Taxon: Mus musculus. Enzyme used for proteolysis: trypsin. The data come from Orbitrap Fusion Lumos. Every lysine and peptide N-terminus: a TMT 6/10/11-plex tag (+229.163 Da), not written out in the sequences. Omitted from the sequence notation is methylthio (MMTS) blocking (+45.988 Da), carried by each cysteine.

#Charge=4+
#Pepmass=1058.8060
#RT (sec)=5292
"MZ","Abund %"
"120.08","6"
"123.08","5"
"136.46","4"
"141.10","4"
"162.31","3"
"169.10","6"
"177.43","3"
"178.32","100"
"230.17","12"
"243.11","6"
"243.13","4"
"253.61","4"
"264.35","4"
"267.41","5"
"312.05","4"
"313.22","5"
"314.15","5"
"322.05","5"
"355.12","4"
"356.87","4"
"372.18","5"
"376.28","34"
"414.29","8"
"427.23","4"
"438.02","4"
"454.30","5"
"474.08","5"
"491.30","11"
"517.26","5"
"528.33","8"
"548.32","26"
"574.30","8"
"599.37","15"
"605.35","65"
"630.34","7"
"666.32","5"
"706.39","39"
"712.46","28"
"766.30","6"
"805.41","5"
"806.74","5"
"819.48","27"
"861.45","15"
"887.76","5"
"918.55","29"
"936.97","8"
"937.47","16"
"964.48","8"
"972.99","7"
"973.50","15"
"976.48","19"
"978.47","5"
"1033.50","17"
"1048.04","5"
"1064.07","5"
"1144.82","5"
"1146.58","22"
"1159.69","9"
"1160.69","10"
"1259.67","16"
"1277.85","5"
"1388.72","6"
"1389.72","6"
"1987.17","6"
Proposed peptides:
1) ALNALCN[+0.9840]GLIEELNQALETFEQDPAVGAIVLTGGDK - confident
Molecular formula: C179[13C]8H305N43[15N]2O61S2
Precursor error: +3.6 ppm
Matched intensity: 61%
Bond coverage: 18 of 35
Labelled peaks:
605.35  y4+
706.39  y5+
376.28  y1+
918.55  y7+
712.46  b5+
819.48  y6+
548.32  y3+
1146.58  b9+
976.48  b7+
1033.50  b8+
1259.67  b10+
861.45  b6+
599.37  b4+
230.17  whole tag
491.30  y2+
1160.69  y10+ iso1
1159.69  y10+
414.29  b2+
528.33  b3+
1389.72  b11+ iso1
120.08  immonium F
169.10  int PA
243.11  int NQ
1388.72  b11+
372.18  int IEE
322.05  int CN[+0.9840]G
314.15  int NQA
243.13  int IE
427.23  int LNQA
141.10  int PA-CO